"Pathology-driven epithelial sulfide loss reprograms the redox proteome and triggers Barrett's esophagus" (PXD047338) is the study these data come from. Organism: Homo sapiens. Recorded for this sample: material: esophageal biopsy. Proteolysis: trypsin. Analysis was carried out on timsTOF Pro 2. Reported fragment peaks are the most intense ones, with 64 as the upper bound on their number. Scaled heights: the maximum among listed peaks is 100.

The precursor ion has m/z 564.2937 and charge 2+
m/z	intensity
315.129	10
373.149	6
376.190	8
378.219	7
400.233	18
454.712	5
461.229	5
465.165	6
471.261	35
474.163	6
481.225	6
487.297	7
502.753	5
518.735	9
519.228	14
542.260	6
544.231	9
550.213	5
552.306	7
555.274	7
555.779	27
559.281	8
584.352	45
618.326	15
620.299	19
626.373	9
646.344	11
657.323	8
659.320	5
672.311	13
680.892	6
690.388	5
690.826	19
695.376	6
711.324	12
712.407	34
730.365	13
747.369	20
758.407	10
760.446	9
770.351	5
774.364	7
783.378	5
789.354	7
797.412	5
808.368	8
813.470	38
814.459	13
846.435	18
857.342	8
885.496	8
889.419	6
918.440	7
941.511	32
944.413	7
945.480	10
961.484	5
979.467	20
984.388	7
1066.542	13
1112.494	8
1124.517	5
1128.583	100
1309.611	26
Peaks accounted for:
  400.233 y3
  471.261 y4
  584.352 y5
  712.407 y6
  813.470 y7
  941.511 y9
  315.129 b4
  544.231 b6
  657.323 b7
  695.376 y6-17
  711.324 b8-17
  808.368 b9-17
  555.779 prec-17^2
Possible sequences:
- GEGATQLAPQR | 99%
Monoisotopic mass: 1126.5731 Da | Mass error: -0.2 ppm | Matched intensity: 33% | Order taken from the database: G1-E2, G3-A4, P9-R11
Likely co-fragmented peptide: KALAAGGYDVEKNNSR [z=3] - y3 376.190, y5 618.326, y6 747.369, y7 846.435, y12 1309.611